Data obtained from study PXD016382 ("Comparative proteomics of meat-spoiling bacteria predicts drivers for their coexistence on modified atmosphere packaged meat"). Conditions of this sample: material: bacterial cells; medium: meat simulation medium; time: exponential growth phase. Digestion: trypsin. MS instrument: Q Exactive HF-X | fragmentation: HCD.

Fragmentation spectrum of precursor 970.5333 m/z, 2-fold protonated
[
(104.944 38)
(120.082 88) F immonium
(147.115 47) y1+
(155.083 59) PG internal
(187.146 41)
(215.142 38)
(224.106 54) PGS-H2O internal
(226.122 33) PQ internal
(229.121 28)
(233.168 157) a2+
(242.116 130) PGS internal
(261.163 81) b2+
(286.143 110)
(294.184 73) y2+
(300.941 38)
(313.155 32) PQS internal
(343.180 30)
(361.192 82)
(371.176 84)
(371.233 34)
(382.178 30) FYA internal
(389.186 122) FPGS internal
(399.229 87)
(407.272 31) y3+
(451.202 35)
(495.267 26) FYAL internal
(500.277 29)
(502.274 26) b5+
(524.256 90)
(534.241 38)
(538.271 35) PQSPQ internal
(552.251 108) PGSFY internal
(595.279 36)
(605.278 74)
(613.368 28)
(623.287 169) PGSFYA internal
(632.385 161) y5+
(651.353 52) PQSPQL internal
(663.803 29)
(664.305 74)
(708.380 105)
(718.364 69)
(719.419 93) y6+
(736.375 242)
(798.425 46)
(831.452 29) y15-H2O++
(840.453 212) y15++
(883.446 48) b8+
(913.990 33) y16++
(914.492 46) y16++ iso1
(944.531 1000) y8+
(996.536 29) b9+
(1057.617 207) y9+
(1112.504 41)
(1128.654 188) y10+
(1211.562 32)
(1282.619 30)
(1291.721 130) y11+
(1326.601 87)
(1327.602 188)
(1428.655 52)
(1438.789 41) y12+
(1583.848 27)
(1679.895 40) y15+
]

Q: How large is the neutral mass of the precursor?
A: It is 1939.052 Da, since (m/z − 1.00728) × 2 gives that value.

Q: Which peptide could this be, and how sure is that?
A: IFPGSFYALPQSPQLFK (confidence 0.99)

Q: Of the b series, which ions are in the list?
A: b2, b5, b8 and b9.

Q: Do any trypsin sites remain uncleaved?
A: Count: 0.